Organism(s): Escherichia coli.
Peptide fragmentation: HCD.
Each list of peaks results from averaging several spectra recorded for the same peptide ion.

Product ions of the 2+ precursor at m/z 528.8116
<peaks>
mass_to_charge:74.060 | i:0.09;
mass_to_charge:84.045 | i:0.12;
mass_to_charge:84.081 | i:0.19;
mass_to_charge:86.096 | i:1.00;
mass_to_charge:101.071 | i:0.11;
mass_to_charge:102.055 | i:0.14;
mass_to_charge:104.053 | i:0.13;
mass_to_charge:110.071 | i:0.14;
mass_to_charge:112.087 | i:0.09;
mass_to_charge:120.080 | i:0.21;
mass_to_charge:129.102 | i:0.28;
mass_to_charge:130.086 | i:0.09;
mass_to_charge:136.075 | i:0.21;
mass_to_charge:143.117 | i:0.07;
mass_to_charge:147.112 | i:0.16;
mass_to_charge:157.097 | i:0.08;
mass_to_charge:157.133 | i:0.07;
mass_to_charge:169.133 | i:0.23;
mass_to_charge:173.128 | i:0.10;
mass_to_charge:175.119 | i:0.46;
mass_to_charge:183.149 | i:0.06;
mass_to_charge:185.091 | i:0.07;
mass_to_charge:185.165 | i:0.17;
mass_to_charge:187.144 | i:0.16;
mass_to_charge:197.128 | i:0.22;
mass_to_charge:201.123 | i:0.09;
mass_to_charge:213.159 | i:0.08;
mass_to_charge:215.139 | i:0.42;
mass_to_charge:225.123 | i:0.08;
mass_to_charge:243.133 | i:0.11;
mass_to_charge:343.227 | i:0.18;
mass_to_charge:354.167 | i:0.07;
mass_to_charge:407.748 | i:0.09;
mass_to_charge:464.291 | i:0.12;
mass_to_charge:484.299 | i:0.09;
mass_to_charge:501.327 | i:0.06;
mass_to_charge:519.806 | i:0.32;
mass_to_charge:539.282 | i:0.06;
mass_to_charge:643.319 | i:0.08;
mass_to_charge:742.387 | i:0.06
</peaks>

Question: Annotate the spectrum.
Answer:
y1 +R	175.119
y4 +AVR	501.327
y6^2 +AI	343.227
y7^2 +E	407.748
y8^2 +I	464.291
b2 +EI	243.133
y4-NH3	484.299
b2-H2O	225.123
b3-H2O	354.167
a1	102.055
a2	215.139
precursor-H2O^2	519.806
immonium E-H2O	84.045
immonium L/I	86.096
immonium R-NH3	112.087

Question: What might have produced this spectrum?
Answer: EIEAIAVRR (0.99)

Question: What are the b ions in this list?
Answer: b2.

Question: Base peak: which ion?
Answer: The ion immonium L/I accounts for m/z 86.096: the immonium ion of leucine or isoleucine.

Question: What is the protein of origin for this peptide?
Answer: 2-iminobutanoate/2-iminopropanoate deaminase (ridA, P0AF93), residues 120 to 128.